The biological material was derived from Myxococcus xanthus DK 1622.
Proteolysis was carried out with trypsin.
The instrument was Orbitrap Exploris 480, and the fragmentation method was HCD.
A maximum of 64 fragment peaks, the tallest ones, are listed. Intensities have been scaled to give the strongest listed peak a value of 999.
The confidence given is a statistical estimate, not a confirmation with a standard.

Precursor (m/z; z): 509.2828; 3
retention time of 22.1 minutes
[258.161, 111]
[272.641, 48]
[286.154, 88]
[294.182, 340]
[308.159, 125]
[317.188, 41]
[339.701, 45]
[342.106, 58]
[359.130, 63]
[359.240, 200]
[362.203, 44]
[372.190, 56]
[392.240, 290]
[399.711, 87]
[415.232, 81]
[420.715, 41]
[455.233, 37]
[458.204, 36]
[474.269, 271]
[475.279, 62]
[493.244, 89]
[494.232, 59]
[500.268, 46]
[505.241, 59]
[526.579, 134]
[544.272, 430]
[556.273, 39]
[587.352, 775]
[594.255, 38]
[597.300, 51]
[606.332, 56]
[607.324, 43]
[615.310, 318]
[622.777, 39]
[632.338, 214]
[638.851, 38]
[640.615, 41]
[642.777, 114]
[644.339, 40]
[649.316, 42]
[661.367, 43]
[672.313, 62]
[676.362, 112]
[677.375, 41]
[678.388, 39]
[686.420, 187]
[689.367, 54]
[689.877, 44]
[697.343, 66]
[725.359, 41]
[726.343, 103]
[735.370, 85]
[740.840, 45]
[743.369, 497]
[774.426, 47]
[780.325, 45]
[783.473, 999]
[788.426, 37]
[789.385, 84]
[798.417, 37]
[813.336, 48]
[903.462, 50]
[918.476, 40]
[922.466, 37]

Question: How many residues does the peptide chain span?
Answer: A total of 15 residues.

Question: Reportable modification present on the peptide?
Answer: No.

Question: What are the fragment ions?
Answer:
272.641 b_6(2+)
294.182 y_5(2+)
308.159 b_7(2+)
359.240 y_3
372.190 b_8(2+)
392.240 y_7(2+)
415.232 b_5
420.715 b_9(2+)
474.269 y_4
544.272 b_6
587.352 y_5
597.300 b_7-H2O
615.310 b_7
676.362 b_14(2+)
686.420 y_6
725.359 b_8-H2O
726.343 b_8-NH3
743.369 b_8
783.473 y_7
922.466 b_10-NH3

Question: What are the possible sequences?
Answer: KGASAEAQPVLDALR - 0.99

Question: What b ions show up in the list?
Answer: b5, b6, b7, b8, b9 and b14.